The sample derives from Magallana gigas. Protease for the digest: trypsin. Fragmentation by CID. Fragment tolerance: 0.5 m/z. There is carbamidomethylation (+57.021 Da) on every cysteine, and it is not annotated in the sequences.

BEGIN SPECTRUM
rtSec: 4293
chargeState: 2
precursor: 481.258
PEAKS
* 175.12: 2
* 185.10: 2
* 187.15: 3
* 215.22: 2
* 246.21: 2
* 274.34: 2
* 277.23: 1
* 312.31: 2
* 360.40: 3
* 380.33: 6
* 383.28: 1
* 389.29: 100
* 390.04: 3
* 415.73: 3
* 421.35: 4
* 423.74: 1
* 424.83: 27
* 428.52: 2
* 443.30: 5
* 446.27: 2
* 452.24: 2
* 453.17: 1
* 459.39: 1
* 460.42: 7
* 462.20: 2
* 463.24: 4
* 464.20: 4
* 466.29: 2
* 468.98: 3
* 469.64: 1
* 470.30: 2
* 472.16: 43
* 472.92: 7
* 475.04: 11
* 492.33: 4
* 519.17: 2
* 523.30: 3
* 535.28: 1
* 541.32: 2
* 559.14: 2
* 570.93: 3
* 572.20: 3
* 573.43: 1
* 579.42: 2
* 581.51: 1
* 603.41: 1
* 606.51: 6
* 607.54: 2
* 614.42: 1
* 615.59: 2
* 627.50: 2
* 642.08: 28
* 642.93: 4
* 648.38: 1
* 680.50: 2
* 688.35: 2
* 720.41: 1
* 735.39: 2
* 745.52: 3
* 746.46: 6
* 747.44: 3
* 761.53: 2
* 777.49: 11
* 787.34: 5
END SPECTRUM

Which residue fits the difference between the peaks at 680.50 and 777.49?
That is a gap of 96.99, so it matches proline (P) (residue mass 97.05).

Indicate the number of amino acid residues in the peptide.
Number of residues: 9.

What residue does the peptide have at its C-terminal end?
Arginine (R).

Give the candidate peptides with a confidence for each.
(+42.01)-AAPTSAFVR, confident

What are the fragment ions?
  389.29 y7^2+
  472.16 prec-H2O^2+
  424.83 y8^2+
  777.49 y7
  787.34 b8
  421.35 y3
  492.33 y4
  523.30 b6-H2O
  579.42 y5
  680.50 y6
  452.24 b5-H2O
  175.12 y1
  541.32 b6

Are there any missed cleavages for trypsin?
Missed sites: 0.

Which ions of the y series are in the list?
y1, y3, y4, y5, y6, y7 and y8.

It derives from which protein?
UTP--glucose-1-phosphate uridylyltransferase (A0A8W8ICT5), residues 449 to 457; it is shared, with other genes numbering 1.